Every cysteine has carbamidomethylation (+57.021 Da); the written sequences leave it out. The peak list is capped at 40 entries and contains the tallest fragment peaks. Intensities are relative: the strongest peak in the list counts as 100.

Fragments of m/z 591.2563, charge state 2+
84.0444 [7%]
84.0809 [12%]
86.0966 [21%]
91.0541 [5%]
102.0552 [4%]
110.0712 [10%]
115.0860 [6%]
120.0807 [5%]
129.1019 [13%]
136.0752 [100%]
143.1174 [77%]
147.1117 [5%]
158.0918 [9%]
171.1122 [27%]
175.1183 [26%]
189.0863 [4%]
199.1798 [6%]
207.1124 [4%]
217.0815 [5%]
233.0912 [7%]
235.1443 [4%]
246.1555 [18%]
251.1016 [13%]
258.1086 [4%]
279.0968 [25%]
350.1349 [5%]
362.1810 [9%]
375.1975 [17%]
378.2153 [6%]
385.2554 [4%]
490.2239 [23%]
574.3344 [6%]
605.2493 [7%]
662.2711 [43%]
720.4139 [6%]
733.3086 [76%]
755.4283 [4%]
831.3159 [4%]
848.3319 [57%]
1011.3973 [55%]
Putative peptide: AVYDAGDDEAR
How sure: 99%
Theoretical neutral mass: 1180.4996 Da | Backbone bonds with an ion: 9 of 10 | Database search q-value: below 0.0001 | Organism: Mytilus edulis | Observed mass: 1180.498 Da | Residues the ladder does not order: A1-V2
Peak labels: imm(Y) (136.0752), a_2 (143.1174), y_7 (733.3086), y_8 (848.3319), y_9 (1011.3973), y_6 (662.2711), b_2 (171.1122), y_1 (175.1183), int. YD (279.0968), y_4 (490.2239), y_2 (246.1555), y_3 (375.1975), int. YD-CO (251.1016), y_1-NH3 (158.0918), y_5 (605.2493), imm(E-H2O) (84.0444), int. YDA (350.1349), y_8-NH3 (831.3159), imm(E) (102.0552)

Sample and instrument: The material is from Mytilus edulis. Experimental condition: material: digestive gland mitochondria; extract: phosphoprotein enrichment; treatment: hypoxia-reoxygenation (10 min anoxia, 15 min reoxygenation). Cleavage enzyme: trypsin. Analysis was carried out on Q Exactive.